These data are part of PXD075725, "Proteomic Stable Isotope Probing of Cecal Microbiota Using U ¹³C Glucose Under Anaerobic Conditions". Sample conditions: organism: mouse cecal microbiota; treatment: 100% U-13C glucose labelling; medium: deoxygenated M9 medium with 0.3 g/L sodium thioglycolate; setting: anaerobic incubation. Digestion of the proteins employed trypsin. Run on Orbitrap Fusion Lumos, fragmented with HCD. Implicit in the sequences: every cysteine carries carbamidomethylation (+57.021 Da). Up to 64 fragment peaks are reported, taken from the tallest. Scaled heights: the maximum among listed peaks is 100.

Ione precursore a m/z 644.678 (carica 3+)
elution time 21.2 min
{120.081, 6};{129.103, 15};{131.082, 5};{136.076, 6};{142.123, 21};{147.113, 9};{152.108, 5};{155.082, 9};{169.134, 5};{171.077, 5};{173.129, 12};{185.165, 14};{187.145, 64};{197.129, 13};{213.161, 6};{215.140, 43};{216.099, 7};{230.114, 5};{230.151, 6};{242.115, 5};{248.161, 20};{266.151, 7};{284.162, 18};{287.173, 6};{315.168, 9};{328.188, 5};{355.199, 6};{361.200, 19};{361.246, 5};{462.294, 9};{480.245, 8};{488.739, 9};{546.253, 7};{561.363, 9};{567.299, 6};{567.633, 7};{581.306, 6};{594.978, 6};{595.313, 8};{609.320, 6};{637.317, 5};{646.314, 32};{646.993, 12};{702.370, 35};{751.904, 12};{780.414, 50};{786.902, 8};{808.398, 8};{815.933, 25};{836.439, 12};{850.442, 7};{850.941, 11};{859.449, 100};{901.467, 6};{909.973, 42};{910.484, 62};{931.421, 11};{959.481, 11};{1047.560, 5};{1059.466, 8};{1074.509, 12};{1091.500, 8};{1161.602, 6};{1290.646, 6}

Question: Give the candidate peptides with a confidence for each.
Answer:
1) ITSAGVIENHPHDVTITK (confidence 99%)

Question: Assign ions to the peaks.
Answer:
y1-H2O	129.103
y1	147.113
VI-CO internal	185.165
a2	187.145
b2-H2O	197.129
VI internal	213.161
b2	215.140
SAG internal	216.099
y2-H2O	230.151
y2	248.161
b3-H2O	284.162
SAGV internal	315.168
b4-H2O	355.199
y3	361.246
y4	462.294
y5	561.363
y10++	581.306
y11-NH3++	637.317
y12++	702.370
y13++	751.904
y14++	780.414
y15++	815.933
y16-H2O++	850.442
y16-NH3++	850.941
y16++	859.449
y17-NH3++	901.467
y17++	909.973
y9	1047.560
y10	1161.602
y11	1290.646

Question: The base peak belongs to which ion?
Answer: Peak m/z 859.449 -> y16++: the last 16 residues (SAGVIENHPHDVTITK), charge 2+.

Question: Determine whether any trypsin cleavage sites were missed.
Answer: The peptide contains none.

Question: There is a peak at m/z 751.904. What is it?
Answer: m/z 751.904 is labelled y13++, which refers to the last 13 residues (VIENHPHDVTITK), charge 2+.

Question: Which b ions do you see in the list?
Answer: b2.